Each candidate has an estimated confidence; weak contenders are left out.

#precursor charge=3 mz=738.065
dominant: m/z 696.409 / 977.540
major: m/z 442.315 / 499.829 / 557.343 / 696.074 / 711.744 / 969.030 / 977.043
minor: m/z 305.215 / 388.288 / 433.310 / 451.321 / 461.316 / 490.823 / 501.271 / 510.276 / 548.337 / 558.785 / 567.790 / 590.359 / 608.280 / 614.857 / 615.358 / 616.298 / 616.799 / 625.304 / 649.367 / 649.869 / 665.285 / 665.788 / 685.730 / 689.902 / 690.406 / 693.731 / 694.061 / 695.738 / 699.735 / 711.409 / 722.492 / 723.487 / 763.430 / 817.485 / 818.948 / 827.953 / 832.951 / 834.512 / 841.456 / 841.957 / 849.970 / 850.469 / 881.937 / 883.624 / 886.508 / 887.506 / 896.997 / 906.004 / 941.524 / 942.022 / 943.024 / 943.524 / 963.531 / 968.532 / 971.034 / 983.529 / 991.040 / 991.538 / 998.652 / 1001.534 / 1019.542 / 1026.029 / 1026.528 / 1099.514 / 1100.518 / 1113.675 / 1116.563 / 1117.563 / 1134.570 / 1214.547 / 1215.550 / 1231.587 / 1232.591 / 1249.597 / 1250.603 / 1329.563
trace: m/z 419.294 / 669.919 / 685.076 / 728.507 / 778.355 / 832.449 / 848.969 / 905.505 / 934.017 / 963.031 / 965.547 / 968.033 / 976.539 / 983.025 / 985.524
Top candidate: (+304.21)-RELNS(+79.97)DDDK(+304.21)K(+304.21)
Conf.: 99%
PTMs: a TMTpro tag on the N-terminus, phosphorylation on S5, a TMTpro tag on K9 and a TMTpro tag on K10
Elemental formula: C72[13C]21H158N19[15N]6O33P
Bonds covered: 8 of 9
Species: Plasmodium falciparum
Neutral mass: 2211.173 Da
Peaks accounted for: 442.315 [y2++], 499.829 [y3++], 557.343 [y4++], 1232.591 [b8-H3PO4 isotope], 883.624 [y2], 1231.587 [b8-H3PO4], 616.799 [b8-H3PO4++ isotope], 1001.534 [b6-H3PO4], 1117.563 [b7-H3PO4 isotope], 615.358 [y5++ isotope], 1116.563 [b7-H3PO4], 558.785 [b7-H3PO4++], 501.271 [b6-H3PO4++], 614.857 [y5++], 548.337 [y4-H2O++], 616.298 [b8-H3PO4++], 998.652 [y3], 1113.675 [y4], 451.321 [y1], 1215.550 [b7 isotope], 1100.518 [b6 isotope], 1214.547 [b7], 649.869 [y6-H3PO4++ isotope], 305.215 [cleaved tag], 461.316 [b1], 1099.514 [b6], 665.788 [b8++ isotope], 590.359 [b2], 887.506 [b5-H3PO4 isotope], 886.508 [b5-H3PO4], 649.367 [y6-H3PO4++], 1329.563 [b8], 433.310 [y1-H2O], 817.485 [b4], 490.823 [y3-H2O++], 665.285 [b8++], 832.449 [b9-H3PO4++]

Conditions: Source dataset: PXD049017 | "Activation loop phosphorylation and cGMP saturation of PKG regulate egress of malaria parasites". Organism: Plasmodium falciparum 3D7. Experimental condition: strain: 3D7; material: schizonts; treatment: compound 2 for 2 h then washout for 15 min; extract: phosphopeptides (SMOAC TiO2 and Fe-NTA), high pH reversed-phase fraction; tmt mix: PKG-GFP control, pkg T695A and pkg T695E lines (rapamycin treated), 3 biological x 2 technical replicates; fraction: 4. Proteins were digested with trypsin. MS2 spectra: CID, acquired on Orbitrap Eclipse.